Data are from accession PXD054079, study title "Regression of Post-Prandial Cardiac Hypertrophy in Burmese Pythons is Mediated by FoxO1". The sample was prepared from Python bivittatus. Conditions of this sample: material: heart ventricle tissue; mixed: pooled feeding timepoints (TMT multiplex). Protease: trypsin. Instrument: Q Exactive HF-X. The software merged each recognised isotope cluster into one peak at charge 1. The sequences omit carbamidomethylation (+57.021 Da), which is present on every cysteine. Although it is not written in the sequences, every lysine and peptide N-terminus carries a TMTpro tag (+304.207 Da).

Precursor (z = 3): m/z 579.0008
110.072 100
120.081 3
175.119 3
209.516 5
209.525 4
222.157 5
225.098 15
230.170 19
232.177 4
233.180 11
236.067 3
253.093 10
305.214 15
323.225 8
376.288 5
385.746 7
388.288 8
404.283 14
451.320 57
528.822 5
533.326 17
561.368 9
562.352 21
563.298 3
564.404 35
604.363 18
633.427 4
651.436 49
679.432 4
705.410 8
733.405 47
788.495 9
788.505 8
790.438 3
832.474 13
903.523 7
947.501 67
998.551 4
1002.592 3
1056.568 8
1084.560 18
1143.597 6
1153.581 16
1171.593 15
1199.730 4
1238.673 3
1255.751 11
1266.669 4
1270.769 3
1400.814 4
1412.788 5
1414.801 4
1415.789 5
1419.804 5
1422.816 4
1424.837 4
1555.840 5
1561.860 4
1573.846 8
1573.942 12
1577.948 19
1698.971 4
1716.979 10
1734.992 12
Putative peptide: VEAEVDHSIK
Probability: 99%
Lower-ranked matches: nothing close
Elemental formula: C64[13C]14H129N15[15N]4O24
Mass error: -0.2 ppm
Bond coverage: 9 of 9
From protein: Tetraspanin (TSPAN3, A0A9F3QSQ5)
Residues: 110-119
Protein's organism: Python bivittatus
Measured neutral mass: 1733.981 Da
Peaks accounted for: y1+ (451.320); y2+ (564.404); y3+ (651.436); y4+ (788.495); y5+ (903.523); y6+ (1002.592); b1+ (404.283); b2+ (533.326); b3+ (604.363); b4+ (733.405); b5+ (832.474); b6+ (947.501); b7+ (1084.560); b8+ (1171.593); y3-H2O+ (633.427); y4-H2O++ (385.746); b8-H2O+ (1153.581); b9-H2O+ (1266.669); a1+ (376.288); a4+ (705.410); a7+ (1056.568); a8+ (1143.597); prec+ (1734.992); int(HS) (225.098); int(DH) (253.093); H immonium (110.072); intact tag (305.214)